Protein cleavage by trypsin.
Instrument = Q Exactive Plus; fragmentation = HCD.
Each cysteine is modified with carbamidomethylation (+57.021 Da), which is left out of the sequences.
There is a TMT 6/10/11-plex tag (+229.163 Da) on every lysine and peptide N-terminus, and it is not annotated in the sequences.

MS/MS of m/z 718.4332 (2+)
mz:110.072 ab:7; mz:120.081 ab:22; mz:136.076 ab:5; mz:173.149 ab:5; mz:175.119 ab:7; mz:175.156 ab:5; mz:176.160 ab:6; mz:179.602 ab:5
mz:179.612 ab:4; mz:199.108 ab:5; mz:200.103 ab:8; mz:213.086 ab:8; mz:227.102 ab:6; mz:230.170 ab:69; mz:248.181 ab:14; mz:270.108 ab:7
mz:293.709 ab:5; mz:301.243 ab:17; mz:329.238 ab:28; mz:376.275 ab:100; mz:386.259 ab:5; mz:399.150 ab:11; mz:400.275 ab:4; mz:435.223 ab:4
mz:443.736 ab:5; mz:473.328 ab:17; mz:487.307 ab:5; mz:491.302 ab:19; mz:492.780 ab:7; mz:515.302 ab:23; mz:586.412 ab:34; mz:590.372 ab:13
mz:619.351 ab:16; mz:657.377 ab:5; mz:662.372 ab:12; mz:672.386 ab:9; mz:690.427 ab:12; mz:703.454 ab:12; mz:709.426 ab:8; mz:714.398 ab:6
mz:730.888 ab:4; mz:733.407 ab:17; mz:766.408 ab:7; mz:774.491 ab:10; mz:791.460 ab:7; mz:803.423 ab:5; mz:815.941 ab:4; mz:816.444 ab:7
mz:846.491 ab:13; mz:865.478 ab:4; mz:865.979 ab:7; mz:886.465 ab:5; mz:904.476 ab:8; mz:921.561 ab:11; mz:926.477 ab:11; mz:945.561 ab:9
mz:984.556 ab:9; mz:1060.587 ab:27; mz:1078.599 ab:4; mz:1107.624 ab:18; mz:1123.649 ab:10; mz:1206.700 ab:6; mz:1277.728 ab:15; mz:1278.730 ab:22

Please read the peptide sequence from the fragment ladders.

Given a precursor m/z of 718.4332 and a charge of 2+, the neutral mass equals 1434.852 Da.

From the C-terminus, the y series, with water plus one proton (19.018) as its origin:
y1 376.275: +357.257 = K(+229.16)
y2 491.302: +115.027 = D
y3 590.372: +99.070 = V
y4 703.454: +113.082 = L/I
y5 774.491: +71.037 = A
y6 921.561: +147.070 = F
y(n) 1107.624: +186.063 = possibly W, or A + D, or E + G (order not shown)
Beyond the last y ion, up to the whole peptide (MH+): 328.24 = V with the terminal +229.16

b-ion ladder, read starting at the N-terminus, from a single proton (1.007):
b1 329.238: +328.231 = V with the terminal +229.16
b2 386.259: +57.021 = G
b3 515.302: +129.043 = E
b4 662.372: +147.070 = F
b5 733.407: +71.035 = A
b6 846.491: +113.084 = L/I
b7 945.561: +99.070 = V
b8 1060.587: +115.026 = D
Difference between MH+ less water and the last b ion: 357.26 = K(+229.16)

The matched sequence, VGEFALVDK, has a theoretical mass of 1434.849 Da. Telling L from I takes more than these masses.

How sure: 99%
Fragment ions: y1 at 376.28, whole tag at 230.17, b1 at 329.24, b8 at 1060.59, b3 at 515.30, imm F at 120.08, y2 at 491.30, y8 at 1107.62, a1 at 301.24, b5 at 733.41, b6 at 846.49, y3 at 590.37, y4 at 703.45, b4 at 662.37, y6 at 921.56, y5 at 774.49, b7 at 945.56, precursor-H2O++ at 709.43, b2 at 386.26, a3 at 487.31